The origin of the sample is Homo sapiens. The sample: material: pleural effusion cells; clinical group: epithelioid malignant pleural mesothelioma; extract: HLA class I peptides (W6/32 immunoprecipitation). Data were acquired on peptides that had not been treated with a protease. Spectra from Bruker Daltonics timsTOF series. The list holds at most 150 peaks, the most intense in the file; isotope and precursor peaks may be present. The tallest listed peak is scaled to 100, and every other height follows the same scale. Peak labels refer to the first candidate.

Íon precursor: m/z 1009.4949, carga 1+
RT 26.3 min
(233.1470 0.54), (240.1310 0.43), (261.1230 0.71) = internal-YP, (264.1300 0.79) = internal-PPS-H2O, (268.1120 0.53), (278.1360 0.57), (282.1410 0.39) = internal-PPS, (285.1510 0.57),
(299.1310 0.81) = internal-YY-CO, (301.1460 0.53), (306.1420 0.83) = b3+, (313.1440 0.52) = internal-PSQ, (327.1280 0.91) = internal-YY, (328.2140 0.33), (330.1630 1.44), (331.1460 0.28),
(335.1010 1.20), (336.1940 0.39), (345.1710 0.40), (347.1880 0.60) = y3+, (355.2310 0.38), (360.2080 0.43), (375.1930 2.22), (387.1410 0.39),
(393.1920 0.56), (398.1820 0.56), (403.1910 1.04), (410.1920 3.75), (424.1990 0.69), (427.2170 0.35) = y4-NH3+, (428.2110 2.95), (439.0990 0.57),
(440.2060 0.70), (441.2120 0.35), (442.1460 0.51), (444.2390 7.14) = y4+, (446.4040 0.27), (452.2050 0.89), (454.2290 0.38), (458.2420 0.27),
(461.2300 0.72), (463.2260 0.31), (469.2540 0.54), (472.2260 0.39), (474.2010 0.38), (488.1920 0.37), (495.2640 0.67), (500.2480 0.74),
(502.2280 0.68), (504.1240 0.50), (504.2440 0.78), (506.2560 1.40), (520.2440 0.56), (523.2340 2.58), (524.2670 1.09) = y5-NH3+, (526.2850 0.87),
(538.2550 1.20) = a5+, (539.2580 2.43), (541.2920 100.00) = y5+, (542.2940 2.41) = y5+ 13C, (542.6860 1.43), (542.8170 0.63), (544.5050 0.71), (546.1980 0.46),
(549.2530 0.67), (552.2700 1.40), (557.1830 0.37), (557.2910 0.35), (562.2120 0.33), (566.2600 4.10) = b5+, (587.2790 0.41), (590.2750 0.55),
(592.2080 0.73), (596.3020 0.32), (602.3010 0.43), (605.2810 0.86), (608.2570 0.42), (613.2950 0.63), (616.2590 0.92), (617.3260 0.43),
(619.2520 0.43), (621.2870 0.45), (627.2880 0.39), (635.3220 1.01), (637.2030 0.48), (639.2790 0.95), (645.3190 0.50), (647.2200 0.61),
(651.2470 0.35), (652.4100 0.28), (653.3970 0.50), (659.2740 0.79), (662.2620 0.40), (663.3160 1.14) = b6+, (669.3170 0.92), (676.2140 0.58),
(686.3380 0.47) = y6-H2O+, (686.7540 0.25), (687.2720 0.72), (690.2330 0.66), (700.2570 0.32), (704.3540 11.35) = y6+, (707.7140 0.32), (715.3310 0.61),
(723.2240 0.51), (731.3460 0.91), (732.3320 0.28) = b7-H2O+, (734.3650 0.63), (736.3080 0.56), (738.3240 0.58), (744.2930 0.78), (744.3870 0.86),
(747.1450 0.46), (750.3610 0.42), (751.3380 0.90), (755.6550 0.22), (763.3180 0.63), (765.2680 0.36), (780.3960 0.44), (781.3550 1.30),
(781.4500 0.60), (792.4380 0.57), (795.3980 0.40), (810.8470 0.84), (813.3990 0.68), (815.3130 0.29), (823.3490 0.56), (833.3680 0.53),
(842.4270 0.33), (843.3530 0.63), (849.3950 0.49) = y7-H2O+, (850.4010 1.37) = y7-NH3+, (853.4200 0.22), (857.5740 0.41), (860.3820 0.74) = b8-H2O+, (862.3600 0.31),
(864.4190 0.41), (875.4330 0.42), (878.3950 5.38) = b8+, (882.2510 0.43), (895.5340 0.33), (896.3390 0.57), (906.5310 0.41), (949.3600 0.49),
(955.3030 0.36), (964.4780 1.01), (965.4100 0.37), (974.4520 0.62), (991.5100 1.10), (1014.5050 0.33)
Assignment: AAYYPPSQI [99%]
Mods: none
Formula: C48H68N10O14
Precursor mass error: -4.0 ppm
Explained intensity: 63%